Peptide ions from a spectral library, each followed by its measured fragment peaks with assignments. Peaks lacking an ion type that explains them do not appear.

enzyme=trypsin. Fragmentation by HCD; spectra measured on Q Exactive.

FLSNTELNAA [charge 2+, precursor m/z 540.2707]
84.045	2	immonium E-H2O
86.097	100	immonium L/I
87.055	36	immonium N
90.055	17	y(1)
102.055	8	immonium E
120.080	53	immonium F
158.092	13	int NA-CO
161.091	58	y(2)
186.086	20	int NA
216.097	7	int NT
228.133	21	int LN
231.096	8	int TE
233.163	65	a(2)
257.124	3	y(3)-H2O
258.107	9	y(3)-NH3
261.158	24	b(2)
275.133	8	y(3)
285.119	2	int SNT-H2O
299.171	3	int LNA
303.128	6	int SNT
348.186	4	b(3)
357.177	2	int ELN
371.193	10	y(4)-NH3
388.218	2	y(4)
432.173	9	int SNTE
444.222	2	b(4)-H2O
458.223	3	int NTEL
462.230	2	b(4)
500.233	2	y(5)-NH3
517.259	2	y(5)
545.264	11	b(5)-H2O
546.260	2	b(5)-NH3
563.278	3	b(5)
664.328	2	a(6)
674.311	20	b(6)-H2O
675.301	14	b(6)-NH3
692.318	21	b(6)
787.388	9	b(7)-H2O
788.378	14	b(7)-NH3
805.399	6	b(7)
901.426	2	b(8)-H2O
902.421	10	b(8)-NH3
919.440	7	b(8)
Conf.: secure